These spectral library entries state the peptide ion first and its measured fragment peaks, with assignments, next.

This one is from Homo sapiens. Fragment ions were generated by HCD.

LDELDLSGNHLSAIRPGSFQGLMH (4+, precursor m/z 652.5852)
MZ=794.074, rel=1.00, label=y22+++ 13C
MZ=713.031, rel=0.74, label=y20+++
MZ=229.120, rel=0.64, label=b2
MZ=793.742, rel=0.62, label=y22+++
MZ=832.084, rel=0.57, label=y23+++
MZ=750.726, rel=0.50, label=y21+++
MZ=358.163, rel=0.39, label=b3
MZ=201.125, rel=0.34, label=a2
MZ=674.688, rel=0.30, label=y19+++
MZ=156.078, rel=0.28, label=y1
MZ=636.992, rel=0.28, label=y18+++
MZ=716.895, rel=0.16
MZ=787.739, rel=0.16
MZ=847.961, rel=0.15
MZ=183.114, rel=0.14
MZ=826.419, rel=0.13
MZ=700.865, rel=0.12, label=y13++
MZ=954.982, rel=0.11, label=y18++
MZ=607.984, rel=0.10, label=y17+++
MZ=245.079, rel=0.10, label=internal DE
MZ=425.243, rel=0.09
MZ=471.248, rel=0.08, label=b4
MZ=826.742, rel=0.08
MZ=757.404, rel=0.08, label=y14++
MZ=911.469, rel=0.07, label=y17++
MZ=110.072, rel=0.07, label=immonium H
MZ=287.119, rel=0.07, label=y2
MZ=648.335, rel=0.07, label=p-NH3++++
MZ=648.578, rel=0.07
MZ=1048.540, rel=0.06
MZ=261.163, rel=0.05
MZ=1161.607, rel=0.05
MZ=826.078, rel=0.05
MZ=473.192, rel=0.05, label=internal DELD
MZ=766.435, rel=0.05
MZ=1170.588, rel=0.05
MZ=233.166, rel=0.05
MZ=340.155, rel=0.05, label=b3-H2O
MZ=586.275, rel=0.05, label=b5
MZ=1104.574, rel=0.05, label=b21++
MZ=992.016, rel=0.05
MZ=707.691, rel=0.05
MZ=424.226, rel=0.04
MZ=443.251, rel=0.04, label=a4
MZ=1069.048, rel=0.04, label=y20++
MZ=925.985, rel=0.04
MZ=1048.045, rel=0.04
MZ=745.056, rel=0.04
MZ=1112.579, rel=0.04
MZ=835.741, rel=0.04
MZ=707.023, rel=0.04
MZ=215.140, rel=0.04, label=internal EL-CO
MZ=330.167, rel=0.04, label=a3
MZ=1011.525, rel=0.03, label=y19++
MZ=243.135, rel=0.03, label=internal EL
MZ=648.084, rel=0.03, label=p-H2O++++
MZ=1170.083, rel=0.03
MZ=820.402, rel=0.03
MZ=509.252, rel=0.03
MZ=991.506, rel=0.03
MZ=657.349, rel=0.03, label=y12++
MZ=157.134, rel=0.03
MZ=1114.601, rel=0.03
MZ=825.931, rel=0.03, label=y15++
Confidence in the match: secure

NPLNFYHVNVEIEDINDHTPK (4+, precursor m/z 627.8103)
MZ=619.548, rel=1.00
MZ=599.550, rel=0.75, label=y20++++ 13C
MZ=729.019, rel=0.57, label=y18+++ 13C
MZ=619.798, rel=0.44
MZ=977.507, rel=0.43
MZ=277.119, rel=0.39
MZ=766.713, rel=0.35
MZ=735.380, rel=0.34
MZ=619.299, rel=0.32
MZ=249.124, rel=0.31
MZ=599.802, rel=0.30, label=b10++
MZ=599.300, rel=0.29, label=y20++++
MZ=728.685, rel=0.25, label=y18+++
MZ=623.806, rel=0.24, label=p-NH3++++ 13C
MZ=406.161, rel=0.21
MZ=848.465, rel=0.21
MZ=623.559, rel=0.21, label=p-NH3++++
MZ=609.046, rel=0.21
MZ=604.790, rel=0.20
MZ=120.081, rel=0.16, label=immonium F
MZ=691.006, rel=0.15, label=y17+++ 13C
MZ=621.336, rel=0.14
MZ=550.301, rel=0.14
MZ=609.293, rel=0.13
MZ=641.982, rel=0.13, label=y16+++ 13C
MZ=799.067, rel=0.11
MZ=591.294, rel=0.10, label=y10++
MZ=412.716, rel=0.10, label=y7++
MZ=762.373, rel=0.10, label=y13++
MZ=766.382, rel=0.09, label=y19+++
MZ=711.342, rel=0.09, label=y6
MZ=615.297, rel=0.09
MZ=608.794, rel=0.09
MZ=435.273, rel=0.09
MZ=325.187, rel=0.08, label=b3
MZ=690.673, rel=0.08, label=y17+++
MZ=212.103, rel=0.08, label=b2
MZ=812.401, rel=0.08
MZ=534.753, rel=0.07, label=y9++
MZ=519.247, rel=0.07
MZ=605.040, rel=0.07
MZ=322.188, rel=0.07
MZ=641.651, rel=0.06, label=y16+++
MZ=655.818, rel=0.06, label=y11++
MZ=623.305, rel=0.06, label=p-H2O++++
MZ=604.535, rel=0.06
MZ=723.010, rel=0.06
MZ=221.129, rel=0.06
MZ=308.161, rel=0.06, label=b3-NH3
MZ=1106.540, rel=0.06
MZ=244.166, rel=0.06, label=y2
MZ=618.306, rel=0.06
MZ=615.041, rel=0.06
MZ=843.409, rel=0.06
MZ=811.909, rel=0.05, label=y14++
MZ=962.470, rel=0.05
MZ=175.119, rel=0.05
MZ=880.440, rel=0.05, label=y15++
MZ=184.108, rel=0.05, label=a2
MZ=595.294, rel=0.05
MZ=470.230, rel=0.05, label=y8++
MZ=443.714, rel=0.05, label=b7++
MZ=587.295, rel=0.05, label=y15+++
MZ=717.671, rel=0.05
Confidence in the match: secure

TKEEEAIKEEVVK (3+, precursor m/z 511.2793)
MZ=129.103, rel=1.00, label=y1-H2O
MZ=120.081, rel=0.81
MZ=147.113, rel=0.36, label=y1
MZ=249.124, rel=0.35
MZ=651.845, rel=0.34, label=y11++
MZ=262.140, rel=0.26
MZ=130.087, rel=0.22, label=y1-NH3
MZ=215.139, rel=0.20
MZ=277.119, rel=0.19
MZ=201.124, rel=0.18
MZ=642.842, rel=0.17, label=y11-H2O++
MZ=731.431, rel=0.16, label=y6
MZ=603.337, rel=0.15, label=y5
MZ=607.220, rel=0.14
MZ=358.162, rel=0.13, label=internal EEV
MZ=136.076, rel=0.13
MZ=628.767, rel=0.13
MZ=1013.400, rel=0.11
MZ=628.268, rel=0.11
MZ=199.181, rel=0.10
MZ=477.597, rel=0.10, label=y12+++
MZ=110.072, rel=0.09
MZ=246.182, rel=0.09, label=y2
MZ=449.694, rel=0.09
MZ=230.150, rel=0.09, label=b2
MZ=735.319, rel=0.09
MZ=175.119, rel=0.09
MZ=643.837, rel=0.09
MZ=243.134, rel=0.08
MZ=284.010, rel=0.08
MZ=471.990, rel=0.08
MZ=186.092, rel=0.08
MZ=715.887, rel=0.08, label=y12++
MZ=492.193, rel=0.08
MZ=259.093, rel=0.07
MZ=479.975, rel=0.07
MZ=241.082, rel=0.07
MZ=197.129, rel=0.07
MZ=797.425, rel=0.07
MZ=651.360, rel=0.07
MZ=584.353, rel=0.07
MZ=585.334, rel=0.06
MZ=692.795, rel=0.06
MZ=898.380, rel=0.06
MZ=522.802, rel=0.06, label=y9++
MZ=231.098, rel=0.06
MZ=587.313, rel=0.06
MZ=801.401, rel=0.06, label=b7
MZ=683.788, rel=0.06
MZ=486.257, rel=0.06, label=internal KEEV
MZ=844.517, rel=0.06, label=y7
MZ=377.167, rel=0.06
MZ=637.249, rel=0.06
MZ=752.276, rel=0.06
MZ=693.288, rel=0.05
MZ=571.732, rel=0.05
MZ=629.281, rel=0.05
MZ=471.922, rel=0.05
MZ=441.160, rel=0.04
MZ=129.093, rel=0.03
MZ=370.124, rel=0.03
MZ=521.991, rel=0.03
MZ=502.766, rel=0.03
MZ=1142.453, rel=0.03
Confidence in the match: secure

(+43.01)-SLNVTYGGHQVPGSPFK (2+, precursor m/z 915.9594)
MZ=632.339, rel=1.00, label=y6
MZ=358.172, rel=0.38, label=b3
MZ=1398.614, rel=0.34
MZ=391.233, rel=0.31, label=y3
MZ=1374.678, rel=0.30, label=y13
MZ=1110.566, rel=0.25, label=y11
MZ=315.166, rel=0.24, label=internal NVT
MZ=1273.631, rel=0.21, label=y12
MZ=1100.505, rel=0.21, label=b10
MZ=226.118, rel=0.20, label=b2-H2O
MZ=743.348, rel=0.18
MZ=228.135, rel=0.17, label=internal LN
MZ=457.241, rel=0.17, label=b4
MZ=1199.578, rel=0.16, label=b11
MZ=936.432, rel=0.16
MZ=1099.503, rel=0.16
MZ=872.375, rel=0.15
MZ=731.410, rel=0.14, label=y7
MZ=129.102, rel=0.12, label=y1-H2O
MZ=789.362, rel=0.11
MZ=395.185, rel=0.11
MZ=614.330, rel=0.11, label=y6-H2O
MZ=412.219, rel=0.10
MZ=652.304, rel=0.10
MZ=266.125, rel=0.10
MZ=688.346, rel=0.10, label=y13++ 13C
MZ=642.297, rel=0.09
MZ=147.113, rel=0.09, label=y1
MZ=540.279, rel=0.09, label=b5-H2O
MZ=201.123, rel=0.09, label=internal VT
MZ=244.128, rel=0.08, label=b2
MZ=1156.577, rel=0.08
MZ=596.226, rel=0.08
MZ=1028.450, rel=0.08
MZ=687.843, rel=0.08, label=y13++
MZ=996.531, rel=0.08, label=y9
MZ=908.446, rel=0.08
MZ=842.434, rel=0.08, label=y8-NH3
MZ=294.181, rel=0.07, label=y2
MZ=956.453, rel=0.07
MZ=637.317, rel=0.07, label=y12++
MZ=972.460, rel=0.07, label=b9
MZ=478.266, rel=0.07, label=y4
MZ=1301.546, rel=0.07
MZ=185.092, rel=0.06, label=internal SP
MZ=479.232, rel=0.06
MZ=138.054, rel=0.06
MZ=674.328, rel=0.06
MZ=217.134, rel=0.06
MZ=644.288, rel=0.06
MZ=671.319, rel=0.06
MZ=173.128, rel=0.06, label=internal VT-CO
MZ=907.455, rel=0.06
MZ=894.960, rel=0.06
MZ=468.722, rel=0.06
MZ=1083.494, rel=0.06, label=b10-NH3
MZ=136.075, rel=0.06, label=immonium Y
MZ=558.291, rel=0.06, label=b5
MZ=1029.477, rel=0.06
MZ=155.092, rel=0.06
MZ=1057.510, rel=0.06
MZ=1810.809, rel=0.06
MZ=429.247, rel=0.05, label=a4
MZ=249.098, rel=0.05
Confidence in the match: secure

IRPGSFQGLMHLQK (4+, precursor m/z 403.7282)
MZ=469.255, rel=1.00, label=y8-NH3++
MZ=120.082, rel=0.96, label=immonium F
MZ=413.737, rel=0.84, label=y7++
MZ=511.303, rel=0.82, label=b5
MZ=253.168, rel=0.49, label=b2-NH3
MZ=315.692, rel=0.47
MZ=468.761, rel=0.38
MZ=493.292, rel=0.30, label=b5-H2O
MZ=658.371, rel=0.29, label=b6
MZ=270.194, rel=0.29, label=b2
MZ=306.687, rel=0.25
MZ=525.320, rel=0.25, label=y4
MZ=656.361, rel=0.24, label=y5
MZ=424.270, rel=0.19, label=b4
MZ=147.114, rel=0.18, label=y1
MZ=129.103, rel=0.17, label=y1-H2O
MZ=143.119, rel=0.16, label=internal GL-CO
MZ=328.684, rel=0.16, label=y5++
MZ=448.573, rel=0.16, label=y12+++ 13C
MZ=388.258, rel=0.14, label=y3
MZ=448.239, rel=0.13, label=y12+++
MZ=477.768, rel=0.13, label=y8++
MZ=483.308, rel=0.12, label=a5
MZ=630.377, rel=0.11, label=a6
MZ=500.609, rel=0.11, label=y13+++ 13C
MZ=826.464, rel=0.11, label=y7
MZ=393.719, rel=0.10, label=b7++
MZ=500.276, rel=0.10, label=y13+++
MZ=130.087, rel=0.09, label=y1-NH3
MZ=550.249, rel=0.09
MZ=256.155, rel=0.09, label=b5++
MZ=367.869, rel=0.09, label=y9+++
MZ=533.784, rel=0.09
MZ=275.174, rel=0.09, label=y2
MZ=791.394, rel=0.08
MZ=442.566, rel=0.08
MZ=242.155, rel=0.08
MZ=313.174, rel=0.08
MZ=258.146, rel=0.08, label=y2-NH3
MZ=680.363, rel=0.08
MZ=312.844, rel=0.08
MZ=494.599, rel=0.08
MZ=663.336, rel=0.08, label=y12-NH3++
MZ=362.193, rel=0.07
MZ=110.072, rel=0.07, label=immonium H
MZ=338.203, rel=0.07
MZ=207.114, rel=0.06
MZ=385.226, rel=0.06, label=y6++
MZ=395.219, rel=0.06
MZ=320.685, rel=0.06, label=b6-H2O++
MZ=394.971, rel=0.06
MZ=675.400, rel=0.06
MZ=551.804, rel=0.06
MZ=551.312, rel=0.05
MZ=517.239, rel=0.05
MZ=276.136, rel=0.05, label=internal FQ
MZ=406.214, rel=0.05
MZ=171.114, rel=0.05, label=internal GL
MZ=263.162, rel=0.05, label=y4++
MZ=681.354, rel=0.05
MZ=276.171, rel=0.05
MZ=640.361, rel=0.05, label=b6-H2O
MZ=257.162, rel=0.04, label=y2-H2O
MZ=382.193, rel=0.04, label=internal LMH
Confidence in the match: secure